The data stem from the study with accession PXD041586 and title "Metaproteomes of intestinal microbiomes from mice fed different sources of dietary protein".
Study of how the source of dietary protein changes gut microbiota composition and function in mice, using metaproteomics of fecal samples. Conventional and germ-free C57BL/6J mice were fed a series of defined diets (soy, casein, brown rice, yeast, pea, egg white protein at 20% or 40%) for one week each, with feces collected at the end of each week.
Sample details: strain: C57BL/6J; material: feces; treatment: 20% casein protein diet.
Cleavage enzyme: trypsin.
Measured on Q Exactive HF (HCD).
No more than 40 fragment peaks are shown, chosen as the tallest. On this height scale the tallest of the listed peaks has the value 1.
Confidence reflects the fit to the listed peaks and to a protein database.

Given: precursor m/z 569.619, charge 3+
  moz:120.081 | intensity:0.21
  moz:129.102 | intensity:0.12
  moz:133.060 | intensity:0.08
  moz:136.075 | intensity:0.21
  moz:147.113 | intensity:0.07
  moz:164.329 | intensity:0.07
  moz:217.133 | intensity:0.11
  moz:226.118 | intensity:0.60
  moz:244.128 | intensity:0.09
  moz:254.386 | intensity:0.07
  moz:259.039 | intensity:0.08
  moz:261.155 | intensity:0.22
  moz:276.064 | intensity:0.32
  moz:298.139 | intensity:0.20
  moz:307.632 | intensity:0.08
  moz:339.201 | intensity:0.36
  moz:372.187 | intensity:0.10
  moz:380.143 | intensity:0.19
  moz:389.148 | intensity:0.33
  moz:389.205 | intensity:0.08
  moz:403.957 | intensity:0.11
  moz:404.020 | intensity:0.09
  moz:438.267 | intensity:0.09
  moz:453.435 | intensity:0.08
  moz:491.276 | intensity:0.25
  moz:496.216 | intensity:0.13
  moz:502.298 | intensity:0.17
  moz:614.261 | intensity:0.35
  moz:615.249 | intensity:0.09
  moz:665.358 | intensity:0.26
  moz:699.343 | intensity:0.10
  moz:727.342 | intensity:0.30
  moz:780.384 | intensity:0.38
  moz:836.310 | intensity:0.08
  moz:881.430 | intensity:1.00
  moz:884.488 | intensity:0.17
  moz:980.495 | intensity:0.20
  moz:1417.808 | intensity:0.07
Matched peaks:
| m/z | ion |
|---|---|
| 147.113 | y1 +K |
| 261.155 | y2 +N |
| 502.298 | y4 +LQ |
| 665.358 | y5 +Y |
| 780.384 | y6 +D |
| 881.430 | y7 +T |
| 980.495 | y8 +V |
| 276.064 | b2 +DC[Carbamidomethyl] |
| 389.148 | b3 +I |
| 614.261 | b5 +PQ |
| 727.342 | b6 +I |
| 129.102 | y1-H2O |
| 244.128 | y2-NH3 |
| 372.187 | y3-NH3 |
| 699.343 | a6 |
| 226.118 | internal PQ |
| 339.201 | internal IPQ |
| 380.143 | internal TDY |
| 438.267 | internal PQIV |
| 136.075 | Imm-Y |
What it could be:
  DC[Carbamidomethyl]IPQIVTDYLQNK | firm, 99%
Elemental formula: C74H119N19O25S | Calculated mass: 1705.8345 Da | From protein: Alcohol dehydrogenase 6A (class V) (Adh6a, E9Q5Z6) | Neutral mass: 1705.835 Da